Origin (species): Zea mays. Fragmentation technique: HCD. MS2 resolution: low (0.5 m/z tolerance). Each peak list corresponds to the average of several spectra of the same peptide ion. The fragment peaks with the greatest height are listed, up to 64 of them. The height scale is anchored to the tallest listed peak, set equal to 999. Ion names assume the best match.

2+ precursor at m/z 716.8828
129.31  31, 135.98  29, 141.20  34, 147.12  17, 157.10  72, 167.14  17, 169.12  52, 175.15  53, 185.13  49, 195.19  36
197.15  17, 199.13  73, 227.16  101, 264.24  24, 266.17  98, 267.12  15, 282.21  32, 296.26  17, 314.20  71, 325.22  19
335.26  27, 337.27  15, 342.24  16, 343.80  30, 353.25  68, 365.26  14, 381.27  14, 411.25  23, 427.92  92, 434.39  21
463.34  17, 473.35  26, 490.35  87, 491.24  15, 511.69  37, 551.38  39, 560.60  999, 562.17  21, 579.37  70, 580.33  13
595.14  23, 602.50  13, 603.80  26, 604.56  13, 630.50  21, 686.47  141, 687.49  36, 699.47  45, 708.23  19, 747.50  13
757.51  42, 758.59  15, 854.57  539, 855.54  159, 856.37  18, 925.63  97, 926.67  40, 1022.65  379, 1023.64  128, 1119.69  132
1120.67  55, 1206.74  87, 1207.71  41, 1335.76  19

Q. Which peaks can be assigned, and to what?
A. 175.15 -> y1 | 490.35 -> y4 | 686.47 -> y6 | 757.51 -> y7 | 854.57 -> y8 | 427.92 -> y8^2+ | 925.63 -> y9 | 1022.65 -> y10 | 1119.69 -> y11 | 560.60 -> y11^2+ | 1206.74 -> y12 | 227.16 -> b2 | 314.20 -> b3 | 411.25 -> b4 | 579.37 -> b6 | 747.50 -> b8 | 157.10 -> y1-H2O | 473.35 -> y4-NH3 | 199.13 -> a2 | 551.38 -> a6 | 491.24 -> y4 isotope | 580.33 -> b6 isotope | 687.49 -> y6 isotope | 758.59 -> y7 isotope | 855.54 -> y8 isotope | 926.67 -> y9 isotope | 1023.64 -> y10 isotope | 1120.67 -> y11 isotope | 1207.71 -> y12 isotope

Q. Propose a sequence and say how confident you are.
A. PESPPAPAPVPAFR - high

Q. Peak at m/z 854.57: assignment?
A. The signal at m/z 854.57 is annotated y8: the last 8 residues (PAPVPAFR), charge 1+.

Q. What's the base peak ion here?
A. m/z 560.60 is identified as y11^2+, representing the last 11 residues (PPAPAPVPAFR), charge 2+.

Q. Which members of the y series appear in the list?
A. y1, y4, y6, y7, y8, y9, y10, y11 and y12.

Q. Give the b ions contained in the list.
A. b2, b3, b4, b6 and b8.